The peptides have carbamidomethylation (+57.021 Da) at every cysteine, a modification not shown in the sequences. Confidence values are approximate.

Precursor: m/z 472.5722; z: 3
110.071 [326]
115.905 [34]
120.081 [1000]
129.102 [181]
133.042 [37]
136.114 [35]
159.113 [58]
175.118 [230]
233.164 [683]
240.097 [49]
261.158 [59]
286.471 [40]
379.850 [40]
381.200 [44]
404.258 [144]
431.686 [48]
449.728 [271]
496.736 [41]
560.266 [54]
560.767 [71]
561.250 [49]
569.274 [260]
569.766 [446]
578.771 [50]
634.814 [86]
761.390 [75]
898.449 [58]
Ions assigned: imm(F) (120.081), a_2 (233.164), y_10-NH3^2 (569.766), imm(H) (110.071), y_8^2 (449.728), y_10-H2O^2 (569.274), y_1 (175.118), y_3 (404.258), y_11^2 (634.814), y_7 (761.390), b_2 (261.158), y_8 (898.449), y_7^2 (381.200)
Possible identities:
  FIQEHGANDKTR: 0.99
Chemical formula: C60H94N20O20; Calculated mass: 1414.6953 Da; Precursor mass error: -0.4 ppm; Explained intensity: 82%; Bonds covered: 6 of 11; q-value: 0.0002; Protein match: AH domain-containing protein (TRIADDRAFT_2519, B3RR81); Protein positions: 88-99; Neutral mass: 1414.695 Da; Residues whose order the peaks leave open: Q3-E4, G6-D9, K10-T11

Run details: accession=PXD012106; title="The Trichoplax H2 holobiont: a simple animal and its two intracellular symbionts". The sample is from Trichoplax sp. H2. Conditions of this sample: material: whole animals. Digestion enzyme: trypsin. Acquisition: HCD on Q Exactive.